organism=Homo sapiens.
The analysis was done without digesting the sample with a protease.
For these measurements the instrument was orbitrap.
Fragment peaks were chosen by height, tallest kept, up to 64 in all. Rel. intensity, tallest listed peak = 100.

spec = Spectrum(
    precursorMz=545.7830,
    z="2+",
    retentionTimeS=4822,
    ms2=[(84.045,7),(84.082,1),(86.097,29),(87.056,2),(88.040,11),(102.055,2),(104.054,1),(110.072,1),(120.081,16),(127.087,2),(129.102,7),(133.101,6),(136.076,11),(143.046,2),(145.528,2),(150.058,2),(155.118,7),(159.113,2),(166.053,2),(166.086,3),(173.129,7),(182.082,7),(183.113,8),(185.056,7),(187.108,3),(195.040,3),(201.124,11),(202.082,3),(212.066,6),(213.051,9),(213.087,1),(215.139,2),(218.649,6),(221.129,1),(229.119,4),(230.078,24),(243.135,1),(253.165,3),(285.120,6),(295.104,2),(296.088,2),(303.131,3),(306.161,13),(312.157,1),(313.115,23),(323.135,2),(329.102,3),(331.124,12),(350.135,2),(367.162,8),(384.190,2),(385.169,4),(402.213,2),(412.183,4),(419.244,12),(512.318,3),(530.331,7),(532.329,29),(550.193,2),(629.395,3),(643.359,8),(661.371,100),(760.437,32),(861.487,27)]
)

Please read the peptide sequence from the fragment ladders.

The neutral mass of the precursor (m/z 545.7830, 2+) is 1089.551 Da.

In the y series, reading runs from the C-terminus and begins at water plus a proton (19.018):
y1 150.058: +131.040 = M
y2 306.161: +156.103 = R
y3 419.244: +113.083 = L/I
y4 532.329: +113.085 = L/I
y5 661.371: +129.042 = E
y6 760.437: +99.066 = V
y7 861.487: +101.050 = T
Last y -> MH+ (whole peptide): 229.07 = a mass that would fit D + N

b ladder (N-terminus first), start = proton (1.007):
b2 230.078: +229.071 = a mass that would fit D + N
b3 331.124: +101.046 = T

Putting the steps together: <gap 229.071>TVELLRM. This is not a full sequence. Each L may be isoleucine.

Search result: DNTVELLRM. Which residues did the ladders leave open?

DN weighs 229.070, for the gap of 229.071.
Calculated mass 1089.549 Da; observed 1089.551 Da.

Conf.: 0.99
What each peak is: Imm-E-H2O at 84.045; Imm-L/I at 86.097; Imm-N at 87.056; a1 at 88.040; Imm-E at 102.055; Imm-M at 104.054; y1 at 150.058; internal-TV-CO at 173.129; internal-TV-H2O at 183.113; internal-TV at 201.124; a2 at 202.082; b2-H2O at 212.066; b2-NH3 at 213.051; internal-EL-CO at 215.139; internal-VE at 229.119; b2 at 230.078; internal-EL at 243.135; a3 at 303.131; y2 at 306.161; b3-H2O at 313.115; b3 at 331.124; y3-NH3 at 402.213; b4-H2O at 412.183; y3 at 419.244; internal-ELLR at 512.318; y4 at 532.329; y5-H2O at 643.359; y5 at 661.371; y6 at 760.437; y7 at 861.487